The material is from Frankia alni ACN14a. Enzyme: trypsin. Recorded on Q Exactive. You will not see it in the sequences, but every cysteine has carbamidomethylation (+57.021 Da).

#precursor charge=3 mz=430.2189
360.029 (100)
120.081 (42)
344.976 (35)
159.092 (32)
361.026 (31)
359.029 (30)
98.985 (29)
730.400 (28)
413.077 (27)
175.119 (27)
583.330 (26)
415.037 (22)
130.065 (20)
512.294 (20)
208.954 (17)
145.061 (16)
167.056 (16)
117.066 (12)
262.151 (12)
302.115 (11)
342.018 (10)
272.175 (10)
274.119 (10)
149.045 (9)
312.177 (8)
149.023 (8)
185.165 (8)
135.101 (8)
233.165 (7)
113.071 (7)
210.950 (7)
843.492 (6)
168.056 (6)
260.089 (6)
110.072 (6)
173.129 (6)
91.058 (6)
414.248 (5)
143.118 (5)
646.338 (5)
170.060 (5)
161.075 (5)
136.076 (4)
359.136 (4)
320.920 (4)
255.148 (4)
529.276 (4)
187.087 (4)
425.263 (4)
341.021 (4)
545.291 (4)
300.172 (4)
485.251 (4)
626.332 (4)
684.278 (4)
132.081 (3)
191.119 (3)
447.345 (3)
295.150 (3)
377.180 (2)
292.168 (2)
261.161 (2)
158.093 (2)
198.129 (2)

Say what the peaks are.
175.119 -> y(1)+; 312.177 -> y(2)+; 425.263 -> y(3)+; 512.294 -> y(4)+; 583.330 -> y(5)+; 292.168 -> y(5)++; 730.400 -> y(6)+; 843.492 -> y(7)+; 145.061 -> b(2)+; 260.089 -> b(3)+; 158.093 -> y(1)-NH3+; 295.150 -> y(2)-NH3+; 117.066 -> a(2)+; 359.136 -> int GDW; 110.072 -> H immonium; 120.081 -> F immonium; 159.092 -> W immonium

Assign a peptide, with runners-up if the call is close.
SGDWLFASLHR (0.99)

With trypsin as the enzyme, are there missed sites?
No, none.